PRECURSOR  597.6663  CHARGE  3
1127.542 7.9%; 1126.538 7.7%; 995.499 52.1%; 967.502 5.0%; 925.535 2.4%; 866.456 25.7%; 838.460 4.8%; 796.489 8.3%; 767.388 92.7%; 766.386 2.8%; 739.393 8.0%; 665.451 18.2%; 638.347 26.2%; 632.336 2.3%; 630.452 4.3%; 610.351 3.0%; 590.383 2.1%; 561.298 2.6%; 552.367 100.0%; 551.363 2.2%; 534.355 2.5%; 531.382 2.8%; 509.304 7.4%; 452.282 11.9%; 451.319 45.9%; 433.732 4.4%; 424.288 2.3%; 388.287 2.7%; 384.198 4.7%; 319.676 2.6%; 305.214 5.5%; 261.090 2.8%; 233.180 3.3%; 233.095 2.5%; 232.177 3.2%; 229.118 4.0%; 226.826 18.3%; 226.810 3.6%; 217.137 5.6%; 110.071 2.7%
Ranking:
1. (+304.21)-FGEEVEMITK(+304.21) - 0.99
Modifications: a TMTpro tag on the N-terminus and a TMTpro tag on K10 | Monoisotopic mass: 1789.9781 Da | Precursor mass error: -0.6 ppm | Cleavages seen: 9 of 9 | Neutral mass: 1789.977 Da | Order taken from the database: none
Fragment matches:
1127.542 7.9% [b7 iso1]; 1126.538 7.7% [b7]; 995.499 52.1% [b6]; 967.502 5.0% [a6]; 925.535 2.4% [y5]; 866.456 25.7% [b5]; 838.460 4.8% [a5]; 796.489 8.3% [y4]; 767.388 92.7% [b4]; 766.386 2.8% [?]; 739.393 8.0% [a4]; 665.451 18.2% [y3]; 638.347 26.2% [b3]; 632.336 2.3% [?]; 630.452 4.3% [?]; 610.351 3.0% [a3]; 590.383 2.1% [?]; 561.298 2.6% [?]; 552.367 100.0% [y2]; 551.363 2.2% [?]; 534.355 2.5% [y2-H2O]; 531.382 2.8% [?]; 509.304 7.4% [b2]; 452.282 11.9% [b1]; 451.319 45.9% [y1]; 433.732 4.4% [?]; 424.288 2.3% [a1]; 388.287 2.7% [?]; 384.198 4.7% [?]; 319.676 2.6% [?]; 305.214 5.5% [cleaved tag]; 261.090 2.8% [int(EM)]; 233.180 3.3% [?]; 233.095 2.5% [int(EM-CO)]; 232.177 3.2% [?]; 229.118 4.0% [int(EV)]; 226.826 18.3% [?]; 226.810 3.6% [?]; 217.137 5.6% [?]; 110.071 2.7% [?]

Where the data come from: Digestion protease: trypsin. The mass spectrometer used for acquisition was Orbitrap Fusion Lumos.